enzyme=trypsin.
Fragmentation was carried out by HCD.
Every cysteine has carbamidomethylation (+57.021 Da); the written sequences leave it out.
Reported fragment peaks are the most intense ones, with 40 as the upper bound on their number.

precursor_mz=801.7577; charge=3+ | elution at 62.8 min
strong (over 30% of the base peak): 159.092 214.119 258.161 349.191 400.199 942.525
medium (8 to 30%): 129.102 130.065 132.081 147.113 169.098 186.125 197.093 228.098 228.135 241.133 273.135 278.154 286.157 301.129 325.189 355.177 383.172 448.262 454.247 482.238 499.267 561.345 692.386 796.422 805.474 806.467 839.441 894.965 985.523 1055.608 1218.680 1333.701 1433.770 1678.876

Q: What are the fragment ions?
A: y1 +K (147.11) | y2 +M (278.15) | y3 +A (349.19) | y4 +V (448.26) | y5 +L (561.35) | y6 +M (692.39) | y7 +L (805.47) | y8 +H (942.53) | y9 +L (1055.61) | y10 +Y (1218.68) | y11 +D (1333.70) | y15 2+ (839.44) | b2 +VN (214.12) | b3 +W (400.20) | b4 +V (499.27) | y1-H2O (129.10) | y16-NH3 2+ (894.97) | b2-NH3 (197.09) | b3-NH3 (383.17) | b4-NH3 (482.24) | a2 (186.13) | internal VQ (228.14) | internal WV-CO (258.16) | internal NW-CO (273.14) | internal WV (286.16) | internal NW (301.13) | immonium W (159.09)

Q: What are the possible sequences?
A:
* VNWVVQSSAVDYLHLMLVAMK | high

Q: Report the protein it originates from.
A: DNA polymerase subunit gamma-1 (POLG, P54098), residues 1097 to 1117.

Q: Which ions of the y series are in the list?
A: y1, y2, y3, y4, y5, y6, y7, y8, y9, y10, y11 and y15.

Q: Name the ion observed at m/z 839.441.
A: You are looking at y15 2+ at m/z 839.441, which corresponds to the last 15 residues (SSAVDYLHLMLVAMK), charge 2+.